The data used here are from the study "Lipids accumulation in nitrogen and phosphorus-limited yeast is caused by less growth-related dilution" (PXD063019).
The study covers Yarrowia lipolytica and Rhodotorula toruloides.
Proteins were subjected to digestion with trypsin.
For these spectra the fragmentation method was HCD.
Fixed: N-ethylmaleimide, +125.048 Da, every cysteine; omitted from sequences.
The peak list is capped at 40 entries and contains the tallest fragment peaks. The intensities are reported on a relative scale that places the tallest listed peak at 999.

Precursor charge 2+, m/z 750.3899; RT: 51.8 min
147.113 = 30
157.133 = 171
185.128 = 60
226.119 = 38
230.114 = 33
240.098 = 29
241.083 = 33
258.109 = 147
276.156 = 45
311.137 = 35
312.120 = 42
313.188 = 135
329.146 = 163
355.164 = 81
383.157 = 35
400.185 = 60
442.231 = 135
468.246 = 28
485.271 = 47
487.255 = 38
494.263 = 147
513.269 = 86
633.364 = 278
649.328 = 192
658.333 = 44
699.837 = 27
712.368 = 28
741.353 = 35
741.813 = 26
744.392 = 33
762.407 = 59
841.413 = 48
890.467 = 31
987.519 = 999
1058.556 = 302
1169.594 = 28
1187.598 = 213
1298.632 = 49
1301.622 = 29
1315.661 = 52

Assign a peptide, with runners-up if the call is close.
AIQEAPQEPFLEK
Confidence: 0.99

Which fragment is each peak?
147.113 → y_1
157.133 → a_2
185.128 → b_2
226.119 → internal PQ
230.114 → internal QE-CO
240.098 → internal QE-H2O
258.109 → internal QE
276.156 → y_2
311.137 → internal QEA-H2O
313.188 → b_3
329.146 → internal QEA
355.164 → internal PQE
442.231 → b_4
485.271 → a_5
487.255 → internal EPFL
494.263 → y_8++
513.269 → b_5
633.364 → y_5
649.328 → y_11-H2O++
658.333 → y_11++
712.368 → internal PQEPFL
744.392 → y_6-H2O
762.407 → y_6
890.467 → y_7
987.519 → y_8
1058.556 → y_9
1169.594 → y_10-H2O
1187.598 → y_10
1298.632 → y_11-NH3
1315.661 → y_11

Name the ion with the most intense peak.
The ion observed at m/z 987.519 is y_8. It represents the last 8 residues (PQEPFLEK), charge 1+.

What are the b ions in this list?
b2, b3, b4 and b5.

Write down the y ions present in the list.
y1, y2, y5, y6, y7, y8, y9, y10 and y11.

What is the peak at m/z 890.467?
The peak at m/z 890.467 belongs to y_7, i.e. the last 7 residues (QEPFLEK), charge 1+.